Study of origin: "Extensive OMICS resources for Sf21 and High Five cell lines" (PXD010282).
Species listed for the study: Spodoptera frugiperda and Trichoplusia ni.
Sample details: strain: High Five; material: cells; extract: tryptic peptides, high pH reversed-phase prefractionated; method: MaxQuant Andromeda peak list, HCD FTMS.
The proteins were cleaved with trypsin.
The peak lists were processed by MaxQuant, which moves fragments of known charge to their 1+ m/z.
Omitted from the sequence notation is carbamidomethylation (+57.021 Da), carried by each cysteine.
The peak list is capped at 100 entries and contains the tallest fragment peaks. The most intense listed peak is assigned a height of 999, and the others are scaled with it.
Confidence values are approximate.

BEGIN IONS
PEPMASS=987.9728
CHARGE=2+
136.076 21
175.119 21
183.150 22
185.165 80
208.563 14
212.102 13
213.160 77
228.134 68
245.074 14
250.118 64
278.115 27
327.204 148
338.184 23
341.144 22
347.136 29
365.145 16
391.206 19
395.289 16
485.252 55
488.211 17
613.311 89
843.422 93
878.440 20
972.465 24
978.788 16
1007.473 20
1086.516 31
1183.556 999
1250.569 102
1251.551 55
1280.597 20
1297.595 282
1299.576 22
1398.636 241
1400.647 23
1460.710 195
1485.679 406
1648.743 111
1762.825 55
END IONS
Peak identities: 1183.556 y9; 1485.679 y12; 1297.595 y10; 1398.636 y11; 327.204 b3; 1648.743 y13; 843.422 y6; 613.311 y4; 185.165 a2; 213.160 b2; 228.134 LN internal; 250.118 NY-CO internal; 485.252 y3; 1086.516 y8; 347.136 NYS-H2O internal; 278.115 NY internal; 972.465 y7; 338.184 y2; 341.144 PNE internal; 175.119 y1; 136.076 imm Y; 365.145 NYS internal; 212.102 NP internal
Top hit: VLNYSTNPNEMVQFYR (firm)
Formula: C88H131N23O27S
Calculated monoisotopic mass: 1973.9305 Da
Precursor mass error: +0.3 ppm
Matched intensity: 82%
Backbone bonds with an ion: 13 of 15
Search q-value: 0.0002
Neutral mass: 1973.931 Da
Stretches of unproven order: V1-L2, M11-V12